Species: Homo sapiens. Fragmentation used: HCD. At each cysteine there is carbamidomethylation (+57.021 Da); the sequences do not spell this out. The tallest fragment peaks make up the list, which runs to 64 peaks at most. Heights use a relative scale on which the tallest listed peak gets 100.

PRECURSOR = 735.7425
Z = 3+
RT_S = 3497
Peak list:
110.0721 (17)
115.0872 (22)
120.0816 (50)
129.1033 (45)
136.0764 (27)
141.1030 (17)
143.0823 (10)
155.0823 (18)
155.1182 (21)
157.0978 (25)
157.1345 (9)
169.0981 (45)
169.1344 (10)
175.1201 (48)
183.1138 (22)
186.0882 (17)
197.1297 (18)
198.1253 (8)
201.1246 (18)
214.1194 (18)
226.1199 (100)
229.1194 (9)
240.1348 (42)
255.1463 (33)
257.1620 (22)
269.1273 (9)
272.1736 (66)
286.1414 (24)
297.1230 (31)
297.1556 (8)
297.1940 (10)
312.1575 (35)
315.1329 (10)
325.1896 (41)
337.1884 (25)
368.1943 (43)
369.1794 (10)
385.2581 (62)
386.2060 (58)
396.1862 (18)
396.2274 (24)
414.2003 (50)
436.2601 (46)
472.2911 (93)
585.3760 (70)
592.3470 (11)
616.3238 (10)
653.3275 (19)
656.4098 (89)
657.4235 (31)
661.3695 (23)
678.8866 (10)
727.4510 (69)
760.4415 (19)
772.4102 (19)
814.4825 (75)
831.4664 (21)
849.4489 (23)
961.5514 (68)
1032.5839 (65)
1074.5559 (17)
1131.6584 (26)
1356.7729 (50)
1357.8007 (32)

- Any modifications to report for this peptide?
  None.

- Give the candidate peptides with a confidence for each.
  GVEGAPAAPVPQVAFSAALSLPR (confidence 99%)

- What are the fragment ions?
  175.1201 is y1, 272.1736 is y2, 385.2581 is y3, 472.2911 is y4, 585.3760 is y5, 656.4098 is y6, 727.4510 is y7, 814.4825 is y8, 961.5514 is y9, 1032.5839 is y10, 1131.6584 is y11, 1356.7729 is y13, 678.8866 is y13²⁺, 157.0978 is b2, 286.1414 is b3, 414.2003 is b5, 653.3275 is b8, 849.4489 is b10, 1074.5559 is b12, 255.1463 is y2-NH3, 396.1862 is b5-H2O, 129.1033 is a2, 386.2060 is a5, 115.0872 is internal AA-CO, 141.1030 is internal AP-CO, 143.0823 is internal AA, 169.0981 is internal AP, 169.1344 is internal PV-CO, 183.1138 is internal LS-H2O, 197.1297 is internal PV, 198.1253 is internal PQ-CO, 201.1246 is internal LS, 226.1199 is internal PQ, 229.1194 is internal VE, 240.1348 is internal APA, 297.1556 is internal GAPA, 325.1896 is internal VPQ, 337.1884 is internal PAAP, 396.2274 is internal PQVA, 436.2601 is internal PAAPV, 592.3470 is internal PVPQVA, 120.0816 is imm(F)

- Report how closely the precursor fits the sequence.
  Error +4.7 ppm vs. calculated m/z 735.7391.